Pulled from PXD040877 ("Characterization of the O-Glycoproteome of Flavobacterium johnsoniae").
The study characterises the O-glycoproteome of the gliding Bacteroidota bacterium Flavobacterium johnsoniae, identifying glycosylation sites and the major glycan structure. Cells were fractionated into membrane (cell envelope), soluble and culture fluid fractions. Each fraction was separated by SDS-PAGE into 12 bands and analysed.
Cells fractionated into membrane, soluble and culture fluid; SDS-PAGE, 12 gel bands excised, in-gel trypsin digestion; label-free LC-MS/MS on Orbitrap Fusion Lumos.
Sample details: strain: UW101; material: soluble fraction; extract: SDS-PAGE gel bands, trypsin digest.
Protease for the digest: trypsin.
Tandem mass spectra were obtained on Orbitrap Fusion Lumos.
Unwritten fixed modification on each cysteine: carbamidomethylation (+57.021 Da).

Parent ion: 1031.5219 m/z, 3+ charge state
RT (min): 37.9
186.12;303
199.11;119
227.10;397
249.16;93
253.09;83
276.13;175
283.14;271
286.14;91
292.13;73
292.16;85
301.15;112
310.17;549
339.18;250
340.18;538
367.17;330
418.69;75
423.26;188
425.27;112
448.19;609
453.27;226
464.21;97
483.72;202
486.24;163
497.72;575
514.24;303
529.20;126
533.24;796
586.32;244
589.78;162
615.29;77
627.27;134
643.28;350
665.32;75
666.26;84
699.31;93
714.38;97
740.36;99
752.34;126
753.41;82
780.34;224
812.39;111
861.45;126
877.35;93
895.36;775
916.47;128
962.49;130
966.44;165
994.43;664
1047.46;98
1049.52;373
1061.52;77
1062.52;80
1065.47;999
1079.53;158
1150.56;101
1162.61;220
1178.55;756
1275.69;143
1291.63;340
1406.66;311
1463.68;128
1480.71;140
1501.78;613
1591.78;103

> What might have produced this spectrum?
ASAHFEHDVALIDGKPELLSTFQYIYK 0.99

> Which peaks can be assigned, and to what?
1065.47 b10; 533.24 b10^2; 895.36 b8; 1178.55 b11; 994.43 b9; 1501.78 y12; 448.19 b8^2; 497.72 b9^2; 310.17 y2; 340.18 internal PEL; 227.10 internal PE; 1049.52 y8; 643.28 b6; 1291.63 b12; 367.17 b4; 1406.66 b13; 514.24 b5; 186.12 internal GK; 339.18 a4; 586.32 y4; 453.27 internal PELL; 780.34 b7; 1162.61 y9; 423.26 y3; 276.13 internal FQ; 966.44 a9; 486.24 a5; 589.78 b11^2; 1275.69 y10; 962.49 y7; 1463.68 b14; 529.20 internal FEHD; 752.34 a7; 861.45 y6; 199.11 internal PE-28; 301.15 internal DGK; 1591.78 b15; 1150.56 a11; 1047.46 b10-18; 714.38 y5; 464.21 internal STFQ; 877.35 b8-18; 286.14 internal DVA; 292.16 y2-18; 253.09 internal HD; 615.29 a6; 292.13 internal QY